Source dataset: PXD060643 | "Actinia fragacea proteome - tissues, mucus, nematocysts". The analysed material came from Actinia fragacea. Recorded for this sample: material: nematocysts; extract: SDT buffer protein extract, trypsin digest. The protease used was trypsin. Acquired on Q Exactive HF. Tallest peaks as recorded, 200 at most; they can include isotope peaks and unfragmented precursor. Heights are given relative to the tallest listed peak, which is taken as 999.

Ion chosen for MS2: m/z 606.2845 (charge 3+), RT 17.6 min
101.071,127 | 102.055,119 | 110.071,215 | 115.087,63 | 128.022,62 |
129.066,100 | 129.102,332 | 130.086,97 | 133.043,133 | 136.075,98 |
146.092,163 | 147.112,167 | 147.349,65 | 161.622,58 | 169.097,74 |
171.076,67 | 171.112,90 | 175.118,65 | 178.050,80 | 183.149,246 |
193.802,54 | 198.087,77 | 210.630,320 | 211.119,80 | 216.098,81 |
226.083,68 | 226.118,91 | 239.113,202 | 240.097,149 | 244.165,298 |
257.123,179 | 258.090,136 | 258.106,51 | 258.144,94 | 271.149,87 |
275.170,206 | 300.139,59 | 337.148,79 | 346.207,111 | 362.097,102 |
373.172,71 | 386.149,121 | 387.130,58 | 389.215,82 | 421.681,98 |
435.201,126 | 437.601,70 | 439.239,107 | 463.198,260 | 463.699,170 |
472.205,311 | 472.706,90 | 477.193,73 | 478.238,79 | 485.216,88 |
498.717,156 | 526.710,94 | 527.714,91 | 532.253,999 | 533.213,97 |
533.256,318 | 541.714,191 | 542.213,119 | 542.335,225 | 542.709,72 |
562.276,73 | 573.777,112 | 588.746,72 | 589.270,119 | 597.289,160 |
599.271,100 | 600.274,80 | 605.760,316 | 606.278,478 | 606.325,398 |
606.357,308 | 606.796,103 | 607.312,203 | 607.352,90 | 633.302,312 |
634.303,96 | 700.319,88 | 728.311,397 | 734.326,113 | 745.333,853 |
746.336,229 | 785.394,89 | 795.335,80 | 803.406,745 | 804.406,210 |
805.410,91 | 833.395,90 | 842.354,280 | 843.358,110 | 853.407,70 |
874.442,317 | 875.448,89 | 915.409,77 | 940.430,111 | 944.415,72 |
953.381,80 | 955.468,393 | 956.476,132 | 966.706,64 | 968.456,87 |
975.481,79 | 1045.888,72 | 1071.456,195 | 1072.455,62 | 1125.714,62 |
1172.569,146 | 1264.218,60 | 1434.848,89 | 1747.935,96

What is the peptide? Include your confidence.
GGRPAC[Carbamidomethyl]ENTAGLTPC[Carbamidomethyl]QK, almost certain, 99%

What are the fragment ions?
101.07  imm. Q
102.06  imm. E
129.10  y(1)-H2O
130.09  y(1)-NH3
133.04  imm. C(cam)
147.11  y(1)
211.12  b(5)-H2O++
258.14  y(2)-NH3
271.15  b(3)
275.17  y(2)
300.14  b(6)++
386.15  int(PC[Carbamidomethyl]Q)
421.68  b(8)++
435.20  y(3)
439.24  b(5)
463.20  b(9)-H2O++
463.70  b(9)-H2O++ isotope
472.21  b(9)++
472.71  b(9)++ isotope
498.72  b(10)-H2O++
532.25  y(4)
533.26  y(4) isotope
599.27  b(6)
600.27  b(6) isotope
633.30  y(5)
634.30  y(5) isotope
700.32  a(7)
728.31  b(7)
785.39  y(7)-H2O
803.41  y(7)
804.41  y(7) isotope
805.41  y(7) 2nd isotope
842.35  b(8)
843.36  b(8) isotope
874.44  y(8)
875.45  y(8) isotope
975.48  y(9)
1071.46  b(11)
1072.46  b(11) isotope